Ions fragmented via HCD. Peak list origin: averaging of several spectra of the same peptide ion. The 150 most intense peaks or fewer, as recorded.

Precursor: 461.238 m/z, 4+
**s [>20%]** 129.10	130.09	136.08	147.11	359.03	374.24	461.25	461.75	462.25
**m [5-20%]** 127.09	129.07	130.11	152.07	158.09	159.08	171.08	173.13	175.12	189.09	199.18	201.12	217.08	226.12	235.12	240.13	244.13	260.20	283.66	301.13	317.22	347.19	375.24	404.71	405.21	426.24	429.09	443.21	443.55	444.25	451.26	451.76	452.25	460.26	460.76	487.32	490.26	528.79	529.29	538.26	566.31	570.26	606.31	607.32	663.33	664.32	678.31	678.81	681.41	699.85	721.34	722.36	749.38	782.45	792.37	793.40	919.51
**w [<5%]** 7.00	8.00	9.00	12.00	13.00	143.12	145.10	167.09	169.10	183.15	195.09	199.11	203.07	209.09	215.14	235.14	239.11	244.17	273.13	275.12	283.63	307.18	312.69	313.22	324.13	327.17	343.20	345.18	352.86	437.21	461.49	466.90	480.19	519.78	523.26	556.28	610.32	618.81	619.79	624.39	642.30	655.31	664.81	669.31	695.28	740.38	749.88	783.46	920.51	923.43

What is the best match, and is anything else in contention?
TDKVYY[+15.9949]HHTGHIGGIK
Assignment confidence: 99%

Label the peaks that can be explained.
147.11,y1
260.20,y2
317.22,y3
374.24,y4
487.32,y5
244.17,y5++
624.39,y6
312.69,y6++
681.41,y7
782.45,y8
919.51,y9
307.18,y9+++
528.79,y10++
352.86,y10+++
699.85,y12++
466.90,y12+++
749.38,y13++
217.08,b2
345.18,b3
444.25,b4
923.43,b7
678.31,b11++
129.10,y1-H2O
130.09,y1-NH3
451.26,y9-H2O++
519.78,y10-H2O++
740.38,y13-H2O++
327.17,b3-H2O
426.24,b4-H2O
669.31,b11-H2O++
189.09,a2
343.20,int(DKV)
480.19,int(YY[+15.9949]H)
136.08,immonium Y
130.11,y1-H2O M+1
375.24,y4 M+1
451.76,y9-H2O++ M+1
452.25,y9-H2O++ M+2
529.29,y10++ M+1
678.81,b11++ M+1
749.88,y13++ M+1
783.46,y8 M+1
920.51,y9 M+1

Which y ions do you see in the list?
y1, y2, y3, y4, y5, y6, y7, y8, y9, y10, y12 and y13.

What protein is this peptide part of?
Large ribosomal subunit protein uL13 (rplM, P0AA10), residues 70 to 85.

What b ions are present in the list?
b2, b3, b4, b7 and b11.

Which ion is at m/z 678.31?
The signal at m/z 678.31 is annotated b11++: the first 11 residues (TDKVYYHHTGH), charge 2+.